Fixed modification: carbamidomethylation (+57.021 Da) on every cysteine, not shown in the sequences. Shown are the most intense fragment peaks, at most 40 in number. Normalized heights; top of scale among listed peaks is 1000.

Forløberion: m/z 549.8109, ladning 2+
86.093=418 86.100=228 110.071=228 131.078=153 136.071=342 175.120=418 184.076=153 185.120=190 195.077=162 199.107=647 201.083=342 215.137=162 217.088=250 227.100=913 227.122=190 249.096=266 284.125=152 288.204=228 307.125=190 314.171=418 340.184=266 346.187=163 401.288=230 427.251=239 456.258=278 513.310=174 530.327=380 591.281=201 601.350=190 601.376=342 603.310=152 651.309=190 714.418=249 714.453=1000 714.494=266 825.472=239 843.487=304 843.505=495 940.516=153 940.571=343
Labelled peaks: 175.120 -> y(1) +R; 288.204 -> y(2) +L; 401.288 -> y(3) +L; 530.327 -> y(4) +E; 601.376 -> y(5) +A; 714.453 -> y(6) +L; 843.487 -> y(7) +E; 513.310 -> y(4)-NH3; 825.472 -> y(7)-H2O; 314.171 -> internal ELA; 86.093 -> imm. L/I
Assignment: ASPELAELLR (confident)
Modifications: none
Elemental formula: C48H83N13O16
Theoretical neutral mass: 1097.6081 Da
Precursor error: -0.8 ppm
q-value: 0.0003

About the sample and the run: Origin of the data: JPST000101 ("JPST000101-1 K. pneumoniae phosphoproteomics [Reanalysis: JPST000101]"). Organism: Klebsiella pneumoniae. Protein cleavage by trypsin. Instrument for these spectra: TripleTOF 5600.